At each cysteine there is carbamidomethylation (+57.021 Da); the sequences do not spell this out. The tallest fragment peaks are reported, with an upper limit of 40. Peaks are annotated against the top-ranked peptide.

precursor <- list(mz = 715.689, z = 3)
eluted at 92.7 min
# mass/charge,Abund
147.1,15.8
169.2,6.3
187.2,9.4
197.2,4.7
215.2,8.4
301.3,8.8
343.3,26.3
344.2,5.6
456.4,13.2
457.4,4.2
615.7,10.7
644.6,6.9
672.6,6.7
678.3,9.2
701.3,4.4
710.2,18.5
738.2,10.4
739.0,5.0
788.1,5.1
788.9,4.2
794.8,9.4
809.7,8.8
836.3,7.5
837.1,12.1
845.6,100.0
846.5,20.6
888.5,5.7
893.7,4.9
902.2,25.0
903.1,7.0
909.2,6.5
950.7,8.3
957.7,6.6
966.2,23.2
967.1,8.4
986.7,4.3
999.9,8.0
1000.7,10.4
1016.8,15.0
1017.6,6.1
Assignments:
ion	m/z
y1 +K	147.1
y3 +PV	343.3
y4 +I	456.4
y13++	738.2
y14++ +L	794.8
y16++ +QT	909.2
y17++ +N	966.2
y18++ +T	1016.8
b2 +LT	215.2
b14++	788.1
b15++ +D	845.6
b16++ +I	902.2
b17++ +P	950.7
b18++ +V	999.9
b2-H2O	197.2
a2	187.2
a3	301.3
Hits:
#1 LTNQTLGFSFAVEQDIPVK plus a calcium ion in place of two protons (+37.947 Da), site not determined: 90%
Precursor neutral mass: 2144.045 Da

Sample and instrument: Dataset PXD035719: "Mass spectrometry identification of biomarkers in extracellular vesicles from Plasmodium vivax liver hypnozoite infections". The sample was digested using trypsin. Acquired on Orbitrap Fusion Lumos with HCD. Low-resolution MS/MS; allow 0.5 m/z on fragment masses.